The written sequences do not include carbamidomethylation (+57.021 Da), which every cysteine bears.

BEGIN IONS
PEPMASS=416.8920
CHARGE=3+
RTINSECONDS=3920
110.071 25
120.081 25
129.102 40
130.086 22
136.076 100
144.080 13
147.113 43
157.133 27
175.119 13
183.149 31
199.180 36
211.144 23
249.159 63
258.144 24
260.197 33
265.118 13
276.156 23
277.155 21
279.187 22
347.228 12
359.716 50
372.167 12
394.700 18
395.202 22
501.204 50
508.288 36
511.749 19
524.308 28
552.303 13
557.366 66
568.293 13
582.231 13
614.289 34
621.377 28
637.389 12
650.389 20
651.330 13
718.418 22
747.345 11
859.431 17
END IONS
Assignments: 110.071 [H immonium], 120.081 [F immonium], 129.102 [y1-H2O], 130.086 [y1-NH3], 136.076 [Y immonium], 147.113 [y1], 199.180 [a2], 258.144 [y2-H2O], 276.156 [y2], 372.167 [internal YAH], 394.700 [y6^2+], 511.749 [y8^2+], 568.293 [y9^2+], 651.330 [y5], 859.431 [y7]
Likeliest peptide: ILYAHLFDEK
Confidence: confident
Modified residues: none
Share of listed intensity explained: 39%
Residues the ladder does not order: L6-D8

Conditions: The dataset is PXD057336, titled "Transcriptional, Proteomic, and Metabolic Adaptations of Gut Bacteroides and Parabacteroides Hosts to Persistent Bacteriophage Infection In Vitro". Protease used: trypsin. Recorded with HCD fragmentation (instrument: Orbitrap Exploris 480).